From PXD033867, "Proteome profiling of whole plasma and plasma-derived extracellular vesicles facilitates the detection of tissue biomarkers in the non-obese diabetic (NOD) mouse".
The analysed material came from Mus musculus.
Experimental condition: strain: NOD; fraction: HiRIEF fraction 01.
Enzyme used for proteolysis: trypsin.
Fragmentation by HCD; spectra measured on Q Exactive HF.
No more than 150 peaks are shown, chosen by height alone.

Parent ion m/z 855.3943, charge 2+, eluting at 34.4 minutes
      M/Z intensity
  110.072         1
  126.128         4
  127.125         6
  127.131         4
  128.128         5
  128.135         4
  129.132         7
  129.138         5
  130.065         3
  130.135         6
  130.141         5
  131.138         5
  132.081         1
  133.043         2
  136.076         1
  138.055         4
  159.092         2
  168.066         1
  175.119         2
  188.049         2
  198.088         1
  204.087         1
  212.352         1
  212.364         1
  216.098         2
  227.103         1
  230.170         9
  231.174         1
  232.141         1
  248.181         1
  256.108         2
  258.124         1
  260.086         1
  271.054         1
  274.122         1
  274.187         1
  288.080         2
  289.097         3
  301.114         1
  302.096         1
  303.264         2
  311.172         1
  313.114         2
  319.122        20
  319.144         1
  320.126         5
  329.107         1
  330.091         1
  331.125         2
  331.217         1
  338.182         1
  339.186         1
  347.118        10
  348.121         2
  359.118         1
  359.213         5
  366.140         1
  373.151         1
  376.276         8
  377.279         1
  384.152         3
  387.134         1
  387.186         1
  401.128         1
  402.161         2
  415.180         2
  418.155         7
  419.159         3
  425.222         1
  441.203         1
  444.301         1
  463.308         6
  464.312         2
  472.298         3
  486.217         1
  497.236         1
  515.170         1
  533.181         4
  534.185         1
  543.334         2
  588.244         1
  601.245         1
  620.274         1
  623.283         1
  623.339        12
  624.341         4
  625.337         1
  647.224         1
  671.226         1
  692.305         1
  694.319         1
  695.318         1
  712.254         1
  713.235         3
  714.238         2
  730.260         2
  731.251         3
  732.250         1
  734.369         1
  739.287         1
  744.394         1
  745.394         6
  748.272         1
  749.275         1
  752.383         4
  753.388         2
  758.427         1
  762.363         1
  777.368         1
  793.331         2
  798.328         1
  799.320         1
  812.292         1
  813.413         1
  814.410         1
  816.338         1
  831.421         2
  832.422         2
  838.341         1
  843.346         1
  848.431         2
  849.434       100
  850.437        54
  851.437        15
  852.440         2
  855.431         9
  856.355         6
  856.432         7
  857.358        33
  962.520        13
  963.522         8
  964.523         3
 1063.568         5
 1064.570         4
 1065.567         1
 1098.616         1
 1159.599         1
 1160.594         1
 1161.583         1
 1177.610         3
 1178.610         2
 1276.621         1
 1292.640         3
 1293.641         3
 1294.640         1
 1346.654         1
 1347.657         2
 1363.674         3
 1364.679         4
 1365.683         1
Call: C(cam)WADNTLPEC(cam)SK(tmt)
Certainty: 99%
Mods: carbamidomethylation on C1, carbamidomethylation on C10 and a TMT 6/10/11-plex tag on K12; Formula: C69[13C]4H113N18[15N]O24S2; Intensity explained: 73%; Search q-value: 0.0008; Protein's organism: Mus musculus; Stretches of unproven order: C1-W2
Peak assignments:
* 126.128 = reporter
* 127.125 = reporter
* 127.131 = reporter
* 128.128 = reporter
* 128.135 = reporter
* 129.132 = reporter
* 129.138 = reporter
* 130.135 = reporter
* 130.141 = reporter
* 131.138 = reporter
* 133.043 = a1
* 159.092 = Imm-W
* 198.088 = int NT-H2O
* 216.098 = int NT
* 227.103 = int PE
* 230.170 = cleaved tag
* 231.174 = cleaved tag isotope
* 258.124 = int WA
* 301.114 = int ADN
* 313.114 = int DNT-H2O
* 319.122 = a2
* 320.126 = a2 isotope
* 329.107 = b2-H2O
* 331.125 = int DNT
* 347.118 = b2
* 348.121 = b2 isotope
* 373.151 = int WAD
* 376.276 = y1
* 377.279 = y1 isotope
* 387.134 = int PEC(cam)
* 402.161 = int ADNT
* 418.155 = b3
* 419.159 = b3 isotope
* 463.308 = y2
* 464.312 = y2 isotope
* 515.170 = b4-H2O
* 533.181 = b4
* 534.185 = b4 isotope
* 623.339 = y3
* 624.341 = y3 isotope
* 647.224 = b5
* 730.260 = b6-H2O
* 731.251 = b6-NH3
* 732.250 = b6-NH3 isotope
* 734.369 = y4-H2O
* 748.272 = b6
* 749.275 = b6 isotope
* 752.383 = y4
* 753.388 = y4 isotope
* 831.421 = y5-H2O
* 832.422 = y5-H2O isotope
* 843.346 = b7-H2O
* 849.434 = y5
* 850.437 = y5 isotope
* 851.437 = y5 2nd isotope
* 852.440 = y5 3rd isotope
* 962.520 = y6
* 963.522 = y6 isotope
* 964.523 = y6 2nd isotope
* 1063.568 = y7
* 1064.570 = y7 isotope
* 1065.567 = y7 2nd isotope
* 1159.599 = y8-H2O
* 1160.594 = y8-H2O isotope
* 1177.610 = y8
* 1178.610 = y8 isotope
* 1292.640 = y9
* 1293.641 = y9 isotope
* 1294.640 = y9 2nd isotope
* 1346.654 = y10-NH3
* 1347.657 = y10-NH3 isotope
* 1363.674 = y10
* 1364.679 = y10 isotope
* 1365.683 = y10 2nd isotope